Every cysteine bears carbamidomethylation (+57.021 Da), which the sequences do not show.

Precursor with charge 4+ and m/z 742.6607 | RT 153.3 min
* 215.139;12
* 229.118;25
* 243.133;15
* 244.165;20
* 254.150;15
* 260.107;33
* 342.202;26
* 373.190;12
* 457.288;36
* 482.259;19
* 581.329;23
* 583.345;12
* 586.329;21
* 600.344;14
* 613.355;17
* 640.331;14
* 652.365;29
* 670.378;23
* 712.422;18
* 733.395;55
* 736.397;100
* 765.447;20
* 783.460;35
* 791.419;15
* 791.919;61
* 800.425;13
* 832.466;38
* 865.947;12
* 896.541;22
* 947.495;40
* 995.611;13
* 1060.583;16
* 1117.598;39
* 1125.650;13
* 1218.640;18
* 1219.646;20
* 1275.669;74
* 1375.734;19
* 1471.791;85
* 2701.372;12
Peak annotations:
y_2 +PK	244.165
y_4 +GR	457.288
y_5 +E	586.329
y_6 +F	733.395
y_7 +V	832.466
y_8 +D	947.495
y_9 +L	1060.583
y_10 +G	1117.598
y_11 +T	1218.640
y_12 +G	1275.669
y_14 +PV	1471.791
y_14^2+	736.397
y_15^2+ +Q	800.425
y_16^2+ +M	865.947
b_6	613.355
b_7 +V	712.422
b_8 +A	783.460
b_9 +I	896.541
b_10 +V	995.611
y_15-18^2+	791.419
y_15-17^2+	791.919
y_26-17^2+	1375.734
b_5-18	482.259
b_8-18	765.447
int EI-28	215.139
int DL	229.118
int EI	243.133
int PVG	254.150
int MQ	260.107
int IVE	342.202
int IMQ	373.190
y_11 isotope	1219.646
Candidate: ISLADLVAIVEIMQPVGTGLDVFEGRPK [99%]
PTMs: none
Molecular formula: C134H223N33O40S
Calculated mass: 2966.6151 Da
Share of listed intensity explained: 87%
Cleavages seen: 18 of 27
Taxon: Sparus aurata
Neutral mass: 2966.614 Da
Residues whose order the peaks leave open: I1-L6, E11-I12, P15-V16, G25-R26, P27-K28

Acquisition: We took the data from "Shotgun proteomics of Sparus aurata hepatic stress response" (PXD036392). The sample originates from Sparus aurata. Recorded for this sample: material: liver; trial: net handling; time: 45 days. Protein digestion was performed with trypsin. Measurements were performed with Q Exactive as the instrument.